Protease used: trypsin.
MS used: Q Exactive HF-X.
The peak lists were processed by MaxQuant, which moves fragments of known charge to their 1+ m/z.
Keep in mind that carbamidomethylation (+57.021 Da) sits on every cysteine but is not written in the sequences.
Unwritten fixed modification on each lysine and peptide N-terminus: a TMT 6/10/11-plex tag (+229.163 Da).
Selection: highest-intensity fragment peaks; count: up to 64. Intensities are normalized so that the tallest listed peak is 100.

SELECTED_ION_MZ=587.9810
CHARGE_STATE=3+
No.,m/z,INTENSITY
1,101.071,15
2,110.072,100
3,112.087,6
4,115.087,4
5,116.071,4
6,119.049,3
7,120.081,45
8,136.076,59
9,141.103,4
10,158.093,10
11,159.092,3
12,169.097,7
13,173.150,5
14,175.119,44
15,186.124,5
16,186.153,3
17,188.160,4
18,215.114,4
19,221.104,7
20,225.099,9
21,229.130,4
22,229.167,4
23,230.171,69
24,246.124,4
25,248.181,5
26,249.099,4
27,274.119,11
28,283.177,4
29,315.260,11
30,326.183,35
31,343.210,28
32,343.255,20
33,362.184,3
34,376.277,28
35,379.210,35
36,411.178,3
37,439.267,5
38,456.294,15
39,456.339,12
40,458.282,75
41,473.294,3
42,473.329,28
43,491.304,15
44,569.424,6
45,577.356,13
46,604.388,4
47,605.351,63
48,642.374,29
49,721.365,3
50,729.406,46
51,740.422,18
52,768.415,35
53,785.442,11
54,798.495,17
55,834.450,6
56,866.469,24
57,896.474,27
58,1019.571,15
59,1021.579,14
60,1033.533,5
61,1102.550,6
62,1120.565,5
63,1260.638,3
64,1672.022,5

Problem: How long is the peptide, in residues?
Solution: 12 residues in total.

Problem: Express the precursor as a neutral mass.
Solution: In daltons, 1760.921, from (m/z − 1.00728) × 3.

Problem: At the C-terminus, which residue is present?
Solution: R, arginine.

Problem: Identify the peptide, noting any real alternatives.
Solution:
- LDFYQHSWLPAR, 0.99

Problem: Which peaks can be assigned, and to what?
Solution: 101.071 = immonium Q; 110.072 = immonium H; 112.087 = immonium R-NH3; 120.081 = immonium F; 136.076 = immonium Y; 141.103 = internal PA-CO; 158.093 = y1-NH3; 159.092 = immonium W; 169.097 = internal PA; 175.119 = y1; 225.099 = internal HS; 229.130 = y2-NH3; 230.171 = cleaved tag; 246.124 = internal SW-CO; 274.119 = internal SW; 315.260 = a1; 326.183 = y3-NH3; 343.210 = y3; 343.255 = b1; 411.178 = internal HSW; 439.267 = y4-NH3; 456.294 = y4; 458.282 = b2; 577.356 = a3; 605.351 = b3; 642.374 = y5; 729.406 = y6; 740.422 = a4; 768.415 = b4; 866.469 = y7; 896.474 = b5; 1033.533 = b6; 1102.550 = b7-H2O; 1120.565 = b7